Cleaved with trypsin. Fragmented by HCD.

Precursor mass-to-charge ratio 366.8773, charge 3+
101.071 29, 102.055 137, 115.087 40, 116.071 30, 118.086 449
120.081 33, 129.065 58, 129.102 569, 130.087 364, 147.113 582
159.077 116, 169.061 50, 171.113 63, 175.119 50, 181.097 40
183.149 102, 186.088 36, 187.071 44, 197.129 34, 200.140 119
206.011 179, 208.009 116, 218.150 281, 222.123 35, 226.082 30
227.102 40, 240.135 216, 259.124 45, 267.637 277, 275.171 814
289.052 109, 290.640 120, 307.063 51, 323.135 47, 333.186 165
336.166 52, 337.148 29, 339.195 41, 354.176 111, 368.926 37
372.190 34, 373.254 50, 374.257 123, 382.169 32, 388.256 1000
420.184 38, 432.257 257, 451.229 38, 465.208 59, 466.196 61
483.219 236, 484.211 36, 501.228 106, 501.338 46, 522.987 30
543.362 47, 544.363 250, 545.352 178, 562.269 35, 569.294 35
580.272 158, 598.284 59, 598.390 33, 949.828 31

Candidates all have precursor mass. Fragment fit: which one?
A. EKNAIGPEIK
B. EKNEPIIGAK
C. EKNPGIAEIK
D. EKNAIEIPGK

The answer is EKNEPIIGAK, option B. The matched b and y ions number 2 for A, 9 for B, 2 for C and 2 for D.

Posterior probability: 0.99
Interpreted peaks: internal-GA-CO = 101.071, a1+ = 102.055, internal-GA = 129.065, y1-H2O+ = 129.102, y1-NH3+ = 130.087, y1+ = 147.113, internal-IG = 171.113, y2-H2O+ = 200.140, y2+ = 218.150, internal-EP = 227.102, b2-H2O+ = 240.135, y3+ = 275.171, b5-H2O++ = 290.640, b3-H2O+ = 354.176, b3+ = 372.190, y4+ = 388.256, b4-H2O+ = 483.219, b4+ = 501.228, y5+ = 501.338, b5-H2O+ = 580.272, b5+ = 598.284, y6+ = 598.390